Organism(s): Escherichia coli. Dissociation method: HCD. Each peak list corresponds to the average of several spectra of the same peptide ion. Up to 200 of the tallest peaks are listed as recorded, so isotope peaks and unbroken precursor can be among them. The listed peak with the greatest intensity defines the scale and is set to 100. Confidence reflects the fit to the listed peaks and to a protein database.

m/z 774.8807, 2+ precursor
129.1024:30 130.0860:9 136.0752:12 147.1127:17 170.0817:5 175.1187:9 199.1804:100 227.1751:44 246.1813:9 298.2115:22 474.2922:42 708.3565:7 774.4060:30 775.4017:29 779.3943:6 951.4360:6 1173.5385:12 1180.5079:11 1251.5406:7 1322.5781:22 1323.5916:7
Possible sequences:
- IIAADNGDAW[Trioxidation]VEVK: 99%
PTMs: trioxidation on W10
Calculated mass: 1547.7468 Da
Intensity explained: 78%
From protein: Chaperone protein DnaK (dnaK, P0A6Y8)
Protein positions: 93-106
Protein's organism: Escherichia coli
Ion assignments:
* 199.1804 = a2
* 227.1751 = b2
* 474.2922 = y4
* 129.1024 = y1-18
* 1322.5781 = y12
* 298.2115 = b3
* 147.1127 = y1
* 1180.5079 = y10
* 130.0860 = y1-17
* 246.1813 = y2
* 1323.5916 = y12+i
* 1251.5406 = y11
* 708.3565 = y5
* 951.4360 = y8
* 779.3943 = y6